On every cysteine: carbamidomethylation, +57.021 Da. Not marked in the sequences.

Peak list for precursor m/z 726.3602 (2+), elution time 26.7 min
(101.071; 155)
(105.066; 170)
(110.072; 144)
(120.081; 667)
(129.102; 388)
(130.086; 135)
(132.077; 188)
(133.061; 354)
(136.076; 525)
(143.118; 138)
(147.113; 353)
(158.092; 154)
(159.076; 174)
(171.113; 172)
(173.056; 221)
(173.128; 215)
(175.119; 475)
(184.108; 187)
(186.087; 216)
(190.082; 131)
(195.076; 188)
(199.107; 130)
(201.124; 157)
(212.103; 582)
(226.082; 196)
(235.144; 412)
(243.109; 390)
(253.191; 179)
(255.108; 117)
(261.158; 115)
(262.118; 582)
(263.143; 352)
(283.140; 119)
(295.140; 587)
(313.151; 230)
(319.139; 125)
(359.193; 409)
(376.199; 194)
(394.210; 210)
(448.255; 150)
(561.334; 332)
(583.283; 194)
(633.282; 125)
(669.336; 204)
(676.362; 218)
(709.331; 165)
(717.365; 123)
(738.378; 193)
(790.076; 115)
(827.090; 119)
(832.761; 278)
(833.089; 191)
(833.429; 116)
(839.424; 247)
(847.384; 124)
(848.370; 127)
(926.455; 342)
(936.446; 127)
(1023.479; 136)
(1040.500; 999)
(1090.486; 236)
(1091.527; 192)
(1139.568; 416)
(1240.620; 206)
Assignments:
- y1+ +R, 175.12
- y4+ +SSV, 448.26
- y5+ +L, 561.33
- y6+ +D, 676.36
- y7+ +Y, 839.42
- y8+ +S, 926.46
- y9+ +N, 1040.50
- y10+ +V, 1139.57
- y11+ +T, 1240.62
- y12++ +P, 669.34
- b2+ +NP, 212.10
- b3+ +T, 313.15
- y1-NH3+, 158.09
- y9-NH3+, 1023.48
- b2-NH3+, 195.08
- b3-H2O+, 295.14
- b4-H2O+, 394.21
- a2+, 184.11
- int. PT-CO, 171.11
- int. TV-CO, 173.13
- int. PT, 199.11
- int. TV, 201.12
- imm Y, 136.08
Proposed sequence: NPTVNSYDLSSVR
Confidence: 99%
Modifications: none
Formula: C61H98N18O23
Calculated monoisotopic mass: 1450.7052 Da
Intensity explained: 44%
Precursor neutral mass: 1450.706 Da

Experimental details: The analysed material came from Arabidopsis thaliana. Experimental condition: material: anthers; time: flower stage 12-15; genotype: QQS overexpression (35S:QQS-GFP); extract: anti-GFP immunoprecipitation. Peptides were produced with trypsin as the protease. Acquired on LTQ with HCD.